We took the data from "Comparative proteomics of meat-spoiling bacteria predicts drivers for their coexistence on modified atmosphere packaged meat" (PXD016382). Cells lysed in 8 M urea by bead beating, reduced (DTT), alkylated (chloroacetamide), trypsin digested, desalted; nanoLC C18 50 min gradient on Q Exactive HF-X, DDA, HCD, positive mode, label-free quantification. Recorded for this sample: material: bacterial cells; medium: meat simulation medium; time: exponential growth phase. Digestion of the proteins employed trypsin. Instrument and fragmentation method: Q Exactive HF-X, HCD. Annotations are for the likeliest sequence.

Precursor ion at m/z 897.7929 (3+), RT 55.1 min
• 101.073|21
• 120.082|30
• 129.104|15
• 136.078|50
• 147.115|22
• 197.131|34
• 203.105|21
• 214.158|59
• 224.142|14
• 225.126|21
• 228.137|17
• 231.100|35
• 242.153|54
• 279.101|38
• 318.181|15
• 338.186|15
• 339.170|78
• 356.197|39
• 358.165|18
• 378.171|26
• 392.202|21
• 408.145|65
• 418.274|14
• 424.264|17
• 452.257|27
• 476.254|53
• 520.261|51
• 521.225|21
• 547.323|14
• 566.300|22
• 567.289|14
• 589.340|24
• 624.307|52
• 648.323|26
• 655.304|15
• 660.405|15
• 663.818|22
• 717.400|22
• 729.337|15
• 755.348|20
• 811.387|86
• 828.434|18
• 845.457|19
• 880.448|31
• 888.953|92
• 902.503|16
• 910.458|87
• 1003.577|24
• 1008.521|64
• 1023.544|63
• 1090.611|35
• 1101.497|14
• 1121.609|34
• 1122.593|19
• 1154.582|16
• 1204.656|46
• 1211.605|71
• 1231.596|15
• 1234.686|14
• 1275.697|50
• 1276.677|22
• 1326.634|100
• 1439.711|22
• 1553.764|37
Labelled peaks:
101.07 imm. Q
120.08 imm. F
129.10 y1-H2O
136.08 imm. Y
147.12 y1
225.13 b2-H2O
318.18 y3
338.19 internal-IHS
476.25 y5
520.26 b5-H2O
589.34 y6
655.30 b13-NH3++
663.82 b13++
717.40 y7
729.34 b14++
828.43 y8-NH3
845.46 y8
1008.52 y9
1121.61 y10
1234.69 y11
1326.63 b13
Suggested sequence: EIHSAGPSTQNFGMLLYQQIGTNGK (confidence 90%)
Modified residues: none
Intensity explained: 30%
Residues whose order the peaks leave open: E1-G13, G21-T22, N23-G24
Probably mixed in: QLNLDGMIVYQGANMK (2+, m/z 897.96): b2 242.15, b3 356.20, y3 392.20, y6 648.32, y7 811.39, y8 910.46, y9 1023.54, y10 1154.58, y11 1211.61, y14 1553.76